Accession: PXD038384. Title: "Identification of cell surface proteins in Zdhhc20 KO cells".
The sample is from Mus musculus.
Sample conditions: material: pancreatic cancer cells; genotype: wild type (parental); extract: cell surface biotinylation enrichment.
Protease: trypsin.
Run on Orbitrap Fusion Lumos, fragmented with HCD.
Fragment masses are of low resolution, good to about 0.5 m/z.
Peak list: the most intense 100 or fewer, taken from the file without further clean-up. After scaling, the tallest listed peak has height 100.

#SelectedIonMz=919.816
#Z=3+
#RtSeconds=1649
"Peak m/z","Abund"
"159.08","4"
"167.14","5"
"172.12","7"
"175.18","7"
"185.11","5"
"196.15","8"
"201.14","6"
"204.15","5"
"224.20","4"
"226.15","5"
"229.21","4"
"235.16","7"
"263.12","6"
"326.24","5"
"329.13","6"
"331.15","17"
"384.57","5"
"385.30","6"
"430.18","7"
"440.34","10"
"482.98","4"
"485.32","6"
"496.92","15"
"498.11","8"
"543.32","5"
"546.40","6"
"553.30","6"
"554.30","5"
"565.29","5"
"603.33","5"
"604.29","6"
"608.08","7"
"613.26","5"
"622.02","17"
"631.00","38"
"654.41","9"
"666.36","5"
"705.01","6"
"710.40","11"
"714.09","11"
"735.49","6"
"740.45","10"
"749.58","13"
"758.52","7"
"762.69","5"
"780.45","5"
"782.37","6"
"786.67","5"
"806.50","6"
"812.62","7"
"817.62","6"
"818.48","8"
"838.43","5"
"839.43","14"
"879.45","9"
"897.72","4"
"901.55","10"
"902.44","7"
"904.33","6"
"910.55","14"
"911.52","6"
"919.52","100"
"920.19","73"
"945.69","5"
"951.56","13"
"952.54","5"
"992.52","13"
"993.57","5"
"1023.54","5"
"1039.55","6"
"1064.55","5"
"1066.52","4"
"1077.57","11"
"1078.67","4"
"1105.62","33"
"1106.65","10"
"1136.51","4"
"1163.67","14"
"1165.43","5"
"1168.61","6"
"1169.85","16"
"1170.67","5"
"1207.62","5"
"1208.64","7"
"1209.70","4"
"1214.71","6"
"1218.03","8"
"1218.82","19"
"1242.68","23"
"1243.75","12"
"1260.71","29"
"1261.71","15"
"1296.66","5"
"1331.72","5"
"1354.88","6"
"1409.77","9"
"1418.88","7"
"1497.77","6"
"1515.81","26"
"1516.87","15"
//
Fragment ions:
- y1, 175.18
- y3^2+, 226.15
- y6, 666.36
- y8, 838.43
- y9, 951.56
- y10, 1066.52
- y11, 1163.67
- y12, 1260.71
- y12^2+, 631.00
- y13, 1331.72
- y14, 1418.88
- y15, 1515.81
- y15^2+, 758.52
- b3, 329.13
- b6, 654.41
- b8, 879.45
- b8^2+, 440.34
- b9, 992.52
- b9^2+, 496.92
- b10, 1105.62
- b10^2+, 553.30
- b11, 1242.68
- b11^2+, 622.02
- b13^2+, 714.09
- b14, 1497.77
- b14^2+, 749.58
- b17^2+, 904.33
- b13-18^2+, 705.01
- a11, 1214.71
- b14-18^2+ or y21^3+, 740.45
- y9 isotope, 952.54
- b9 isotope, 993.57
- b10 isotope, 1106.65
- b11 isotope, 1243.75
- y12 isotope, 1261.71
- y15 isotope, 1516.87
Candidate: TARPNNPQLLHPSAPPDLTASAGIYR
Posterior probability: 0.99
Calculated monoisotopic mass: 2756.4358 Da
Intensity explained: 42%
Cleavages seen: 16 of 25
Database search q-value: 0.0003